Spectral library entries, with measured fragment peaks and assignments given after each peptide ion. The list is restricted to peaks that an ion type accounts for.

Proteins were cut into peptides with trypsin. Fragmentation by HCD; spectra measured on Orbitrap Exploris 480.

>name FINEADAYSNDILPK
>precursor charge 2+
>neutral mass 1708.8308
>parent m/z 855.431
120.081;999 "imm F", 129.103;789 "y1-H2O", 136.076;559 "imm Y", 147.113;286 "y1", 233.166;668 "a2", 244.167;502 "y2", 261.161;263 "b2", 375.204;282 "b3"
786.442;335 "y7", 949.498;391 "y8", 1135.564;382 "y10", 1206.595;357 "y11", 1449.695;380 "y13"
Match probability: 0.99

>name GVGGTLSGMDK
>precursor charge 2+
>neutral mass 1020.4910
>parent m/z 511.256
129.103;999 "a2", 147.114;66 "y1", 157.098;215 "b2", 173.129;89 "int(LS-CO)", 174.134;23 "int(LS-CO) M+1", 201.125;24 "int(LS)", 214.119;35 "b3", 262.142;44 "y2"
367.185;34 "y7-H2O^2", 391.129;25 "int(SGMD)", 395.691;25 "y8-H2O^2", 424.207;64 "y9-H2O^2", 450.204;81 "y4", 502.250;114 "precursor-H2O^2", 537.238;189 "y5", 650.320;113 "y6"
751.370;66 "y7", 808.392;70 "y8", 847.401;119 "y9-H2O", 865.413;768 "y9"
Match probability: 0.99

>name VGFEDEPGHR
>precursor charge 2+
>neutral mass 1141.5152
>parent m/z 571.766
120.081;901 "imm F", 129.103;323 "a2", 157.099;156 "b2", 175.120;311 "y1", 177.104;152 "int(GF-CO)", 205.099;145 "int(GF)", 249.125;93 "int(FE-CO)", 277.121;92 "int(FE)"
304.169;80 "b3", 392.146;87 "int(FED)", 411.185;109 "y7-H2O^2", 420.190;132 "y7^2", 466.255;999 "y4", 493.721;303 "y8^2", 522.232;330 "y9^2", 577.288;89 "y5-H2O"
595.299;430 "y5", 710.327;718 "y6", 821.360;149 "y7-H2O", 839.371;729 "y7", 986.447;191 "y8", 1043.462;512 "y9"
Match probability: 0.99

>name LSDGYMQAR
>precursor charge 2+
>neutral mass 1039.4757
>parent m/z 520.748
101.072;374 "imm Q", 136.077;461 "imm Y", 173.130;527 "a2", 175.120;736 "y1", 201.125;278 "b2", 374.218;230 "y3", 505.259;496 "y4", 725.340;904 "y6"
840.370;999 "y7", 927.406;955 "y8"
Match probability: 0.99

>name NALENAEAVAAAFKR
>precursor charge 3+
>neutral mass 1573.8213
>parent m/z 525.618
158.094;597 "a2", 175.120;222 "y1", 186.089;460 "b2", 299.174;290 "b3", 315.133;216 "int(ENA)", 574.319;365 "y11^2", 592.365;362 "y5", 663.398;999 "y6"
762.464;560 "y7", 833.502;342 "y8", 962.549;341 "y9", 1033.584;216 "y10"
Match probability: 0.99